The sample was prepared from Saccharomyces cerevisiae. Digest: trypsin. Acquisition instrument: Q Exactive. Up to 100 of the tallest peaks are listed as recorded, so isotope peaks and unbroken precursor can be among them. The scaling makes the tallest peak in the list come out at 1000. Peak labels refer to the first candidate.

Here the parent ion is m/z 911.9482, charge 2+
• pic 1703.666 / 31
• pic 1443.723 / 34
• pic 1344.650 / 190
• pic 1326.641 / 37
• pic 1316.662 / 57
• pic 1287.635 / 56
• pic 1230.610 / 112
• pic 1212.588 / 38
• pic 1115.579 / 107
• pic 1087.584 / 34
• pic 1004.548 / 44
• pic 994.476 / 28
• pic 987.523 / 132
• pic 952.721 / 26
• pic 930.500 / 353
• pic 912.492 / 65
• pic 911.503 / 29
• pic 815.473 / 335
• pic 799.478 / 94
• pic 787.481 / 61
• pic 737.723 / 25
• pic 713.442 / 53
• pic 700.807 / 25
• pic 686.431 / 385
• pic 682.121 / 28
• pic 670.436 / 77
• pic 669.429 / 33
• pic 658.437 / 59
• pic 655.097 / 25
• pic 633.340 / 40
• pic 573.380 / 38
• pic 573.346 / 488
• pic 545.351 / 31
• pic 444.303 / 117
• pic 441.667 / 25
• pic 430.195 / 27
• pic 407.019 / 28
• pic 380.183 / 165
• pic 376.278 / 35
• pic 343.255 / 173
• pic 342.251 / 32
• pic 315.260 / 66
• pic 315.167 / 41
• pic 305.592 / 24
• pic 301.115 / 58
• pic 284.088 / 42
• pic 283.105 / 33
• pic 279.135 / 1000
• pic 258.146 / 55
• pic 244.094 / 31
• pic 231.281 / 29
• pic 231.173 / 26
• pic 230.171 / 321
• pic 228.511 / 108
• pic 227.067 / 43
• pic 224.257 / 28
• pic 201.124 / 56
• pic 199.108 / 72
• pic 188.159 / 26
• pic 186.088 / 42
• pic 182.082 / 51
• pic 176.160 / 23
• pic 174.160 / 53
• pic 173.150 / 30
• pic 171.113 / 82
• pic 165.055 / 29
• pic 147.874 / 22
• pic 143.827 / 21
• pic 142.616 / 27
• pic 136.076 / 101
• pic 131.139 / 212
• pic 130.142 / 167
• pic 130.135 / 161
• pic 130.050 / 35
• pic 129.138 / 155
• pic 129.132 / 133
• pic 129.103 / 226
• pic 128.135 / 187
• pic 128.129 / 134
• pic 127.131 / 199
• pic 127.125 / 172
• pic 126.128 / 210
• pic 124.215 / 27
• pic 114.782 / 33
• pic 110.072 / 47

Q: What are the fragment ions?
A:
ion	m/z
y1 +Y	182.082
y2 +P	279.135
y3 +T	380.183
b1 +[TMT6plex]-I	343.255
b2 +T	444.303
b3 +E	573.346
b4 +I	686.431
b5 +E	815.473
b6 +D	930.500
b7 +G	987.523
b8 +Q	1115.579
b9 +D	1230.610
b10 +G	1287.635
b11 +G	1344.650
b12 +V	1443.723
b9-H2O	1212.588
b11-H2O	1326.641
a1	315.260
a3	545.351
a4	658.437
a5	787.481
a8	1087.584
a11	1316.662
TP-CO internal	171.113
GQ internal	186.088
TP internal	199.108
VT internal	201.124
QD internal	244.094
GVT internal	258.146
DGQ internal	301.115
GGVT internal	315.167
immonium Y	136.076
cleaved tag	230.171
tag reporter	126.128
tag reporter	127.125
tag reporter	127.131
tag reporter	128.129
tag reporter	128.135
tag reporter	129.132
tag reporter	129.138
tag reporter	130.135
tag reporter	130.142
tag reporter	131.139
cleaved tag M+1	231.173

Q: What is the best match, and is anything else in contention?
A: {"[TMT6plex]-ITEIEDGQDGGVTPY": 0.99}

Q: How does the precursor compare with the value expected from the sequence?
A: -0.9 ppm, based on a calculated m/z of 911.9490.

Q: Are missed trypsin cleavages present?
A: No site was missed.

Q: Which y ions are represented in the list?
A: y1, y2 and y3.